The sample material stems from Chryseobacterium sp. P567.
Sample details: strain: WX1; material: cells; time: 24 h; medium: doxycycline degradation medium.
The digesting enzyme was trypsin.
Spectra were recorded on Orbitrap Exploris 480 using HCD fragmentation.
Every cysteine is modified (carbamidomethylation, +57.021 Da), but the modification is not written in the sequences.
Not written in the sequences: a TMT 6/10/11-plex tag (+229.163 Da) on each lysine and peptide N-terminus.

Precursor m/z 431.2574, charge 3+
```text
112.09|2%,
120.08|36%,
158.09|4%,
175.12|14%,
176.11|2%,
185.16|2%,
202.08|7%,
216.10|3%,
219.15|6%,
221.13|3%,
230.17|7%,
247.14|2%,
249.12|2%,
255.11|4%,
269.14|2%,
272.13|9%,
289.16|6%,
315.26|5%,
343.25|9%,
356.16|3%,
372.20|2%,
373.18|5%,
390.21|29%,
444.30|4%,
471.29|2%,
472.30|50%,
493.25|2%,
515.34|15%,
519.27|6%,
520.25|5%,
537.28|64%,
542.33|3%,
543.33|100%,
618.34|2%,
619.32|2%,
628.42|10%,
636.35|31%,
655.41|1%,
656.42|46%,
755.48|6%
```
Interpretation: IEAIVFTNR
Confidence: 0.99
PTMs: only the fixed ones; Error: +0.4 ppm; Explained intensity: 95%; Backbone bonds with an ion: 8 of 8; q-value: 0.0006
Ion assignments: y1 = 175.12, y2 = 289.16, y3 = 390.21, y4 = 537.28, y4 2+ = 269.14, y5 = 636.35, b1 = 343.25, b2 = 472.30, b3 = 543.33, b4 = 656.42, b5 = 755.48, y1-NH3 = 158.09, y2-NH3 = 272.13, y3-H2O = 372.20, y3-NH3 = 373.18, y4-H2O = 519.27, y4-NH3 = 520.25, y5-H2O = 618.34, y5-NH3 = 619.32, a1 = 315.26, a2 = 444.30, a3 = 515.34, a4 = 628.42, TN internal = 216.10, VF-CO internal = 219.15, FT-CO internal = 221.13, VF internal = 247.14, FT internal = 249.12, R-NH3 immonium = 112.09, F immonium = 120.08, whole tag = 230.17